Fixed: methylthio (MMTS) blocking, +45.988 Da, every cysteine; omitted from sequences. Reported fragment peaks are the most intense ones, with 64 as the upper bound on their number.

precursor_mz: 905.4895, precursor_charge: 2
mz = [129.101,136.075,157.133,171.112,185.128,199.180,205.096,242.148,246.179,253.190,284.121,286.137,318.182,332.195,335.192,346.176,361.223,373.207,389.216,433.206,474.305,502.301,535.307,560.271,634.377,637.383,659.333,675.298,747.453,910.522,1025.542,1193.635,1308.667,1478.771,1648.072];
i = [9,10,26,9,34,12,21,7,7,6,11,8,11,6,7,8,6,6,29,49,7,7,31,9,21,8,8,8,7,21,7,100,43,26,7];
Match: ALFGLDPADYLVSLTSK, very strong
Modifications: none
Theoretical neutral mass: 1808.9560 Da
Precursor error: +4.7 ppm
Explained intensity: 87%
Backbone bonds with an ion: 11 of 16
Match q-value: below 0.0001
Protein match: Phosphatidylinositol 4-phosphate 5-kinase MSS4 (MSS4, P38994)
Observed mass: 1808.964 Da
Order not fixed by the main ion series: A1-L2, P7-A8, S13-L14, T15-K17
Interpreted peaks: 129.101 = y1-H2O, 136.075 = Imm-Y, 157.133 = a2, 171.112 = int(GL), 185.128 = b2, 205.096 = int(FG), 284.121 = int(DPA), 286.137 = int(GLD), 318.182 = int(LFG), 332.195 = b3, 335.192 = y3, 361.223 = a4, 389.216 = b4, 433.206 = int(FGLD), 474.305 = a5, 502.301 = b5, 535.307 = y5, 560.271 = int(PADYL), 634.377 = y6, 747.453 = y7, 910.522 = y8, 1025.542 = y9, 1193.635 = y11, 1308.667 = y12, 1478.771 = y14

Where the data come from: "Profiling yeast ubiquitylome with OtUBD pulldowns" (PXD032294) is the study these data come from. Taxon: Saccharomyces cerevisiae. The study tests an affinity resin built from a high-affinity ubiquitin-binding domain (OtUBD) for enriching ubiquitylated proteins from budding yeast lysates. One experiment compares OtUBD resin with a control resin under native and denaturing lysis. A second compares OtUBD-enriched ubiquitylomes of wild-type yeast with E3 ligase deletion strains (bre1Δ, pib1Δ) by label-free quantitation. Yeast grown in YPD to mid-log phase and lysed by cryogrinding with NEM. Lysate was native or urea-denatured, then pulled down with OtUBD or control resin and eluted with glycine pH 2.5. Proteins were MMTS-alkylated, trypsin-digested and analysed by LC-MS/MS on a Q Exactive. Recorded for this sample: material: whole cell lysate, affinity pulldown eluate; medium: YPD; time: mid-exponential phase. Enzyme used for proteolysis: trypsin. Instrument = Q Exactive.